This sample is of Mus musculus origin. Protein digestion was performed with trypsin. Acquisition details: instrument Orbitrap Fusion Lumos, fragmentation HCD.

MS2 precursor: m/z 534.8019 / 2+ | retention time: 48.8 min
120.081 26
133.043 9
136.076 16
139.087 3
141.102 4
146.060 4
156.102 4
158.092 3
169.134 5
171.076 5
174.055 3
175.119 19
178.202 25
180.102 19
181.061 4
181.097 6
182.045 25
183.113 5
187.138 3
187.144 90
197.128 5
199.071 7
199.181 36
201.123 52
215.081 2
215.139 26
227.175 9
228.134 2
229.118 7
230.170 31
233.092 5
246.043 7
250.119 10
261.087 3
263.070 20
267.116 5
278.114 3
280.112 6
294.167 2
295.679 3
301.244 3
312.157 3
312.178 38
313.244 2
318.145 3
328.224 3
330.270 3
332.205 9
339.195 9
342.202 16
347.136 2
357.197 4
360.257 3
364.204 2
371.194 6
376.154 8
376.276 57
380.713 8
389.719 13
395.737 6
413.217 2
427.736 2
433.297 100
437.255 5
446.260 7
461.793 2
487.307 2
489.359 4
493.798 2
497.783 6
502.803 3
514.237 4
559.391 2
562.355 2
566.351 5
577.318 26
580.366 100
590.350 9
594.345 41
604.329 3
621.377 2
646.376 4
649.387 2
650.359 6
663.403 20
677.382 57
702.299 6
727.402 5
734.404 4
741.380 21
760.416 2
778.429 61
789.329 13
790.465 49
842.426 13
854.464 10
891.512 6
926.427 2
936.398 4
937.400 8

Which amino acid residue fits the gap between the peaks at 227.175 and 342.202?
Gap of 115.027 observed, consistent with residue mass 115.027 for aspartate (D).

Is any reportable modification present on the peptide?
Yes, the peptide bears oxidation on M4 and a TMT 6/10/11-plex tag on K7.

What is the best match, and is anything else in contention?
ILDM(ox)FGK(tmt), 95%

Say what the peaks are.
120.081 immonium F | 199.181 a2+ | 227.175 b2+ | 230.170 intact tag | 332.205 y4-CH4SO++ | 342.202 b3+ | 364.204 y4++ | 376.154 int LDM(ox) | 376.276 y1+ | 433.297 y2+ | 502.803 precursor-CH4SO++ | 562.355 y3-H2O+ | 580.366 y3+ | 663.403 y4-CH4SO+ | 727.402 y4+ | 778.429 y5-CH4SO+ | 842.426 y5+ | 891.512 y6-CH4SO+